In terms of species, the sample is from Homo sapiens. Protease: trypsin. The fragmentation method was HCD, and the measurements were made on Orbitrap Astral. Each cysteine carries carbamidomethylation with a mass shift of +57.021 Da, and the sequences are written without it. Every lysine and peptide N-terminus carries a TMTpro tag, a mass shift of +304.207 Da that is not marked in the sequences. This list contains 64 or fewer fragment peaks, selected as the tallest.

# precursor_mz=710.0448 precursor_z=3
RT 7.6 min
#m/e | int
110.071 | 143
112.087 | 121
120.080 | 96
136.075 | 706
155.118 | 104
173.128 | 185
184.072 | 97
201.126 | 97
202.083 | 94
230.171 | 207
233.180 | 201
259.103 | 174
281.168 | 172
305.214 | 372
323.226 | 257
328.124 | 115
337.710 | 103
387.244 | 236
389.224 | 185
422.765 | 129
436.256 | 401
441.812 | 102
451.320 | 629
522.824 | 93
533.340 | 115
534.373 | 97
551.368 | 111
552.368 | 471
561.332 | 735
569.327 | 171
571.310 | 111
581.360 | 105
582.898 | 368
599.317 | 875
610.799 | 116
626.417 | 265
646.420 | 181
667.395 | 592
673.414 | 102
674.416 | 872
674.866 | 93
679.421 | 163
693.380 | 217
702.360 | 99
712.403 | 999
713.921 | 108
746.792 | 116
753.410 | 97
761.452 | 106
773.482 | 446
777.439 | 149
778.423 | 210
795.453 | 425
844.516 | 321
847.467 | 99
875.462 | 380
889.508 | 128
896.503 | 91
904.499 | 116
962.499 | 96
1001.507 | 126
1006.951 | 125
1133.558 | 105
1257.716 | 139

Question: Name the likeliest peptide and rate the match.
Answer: MYIYSGNSLQDTK (prob. 99%)

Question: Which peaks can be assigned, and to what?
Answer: b3 (712.403), b2 (599.317), imm Y (136.075), y1 (451.320), y3 (667.395), y2 (552.368), y4 (795.453), b1 (436.256), b4 (875.462), cleaved tag (305.214), y4-NH3 (778.423), y4-H2O++ (389.224), internal SGN (259.103), y4-H2O (777.439), b6-H2O (1001.507), b7 (1133.558), a4 (847.467), internal NS-H2O (184.072), b5 (962.499), internal NS (202.083)

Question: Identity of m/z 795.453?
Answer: m/z 795.453 = y4; the last 4 residues (QDTK), charge 1+.

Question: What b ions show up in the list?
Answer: b1, b2, b3, b4, b5 and b7.

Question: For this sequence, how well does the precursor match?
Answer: Theoretical m/z 710.0462; mass error -2.0 ppm.

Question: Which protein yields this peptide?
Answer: Phagosome assembly factor 1 (PHAF1, Q9BSU1), residues 171 to 183.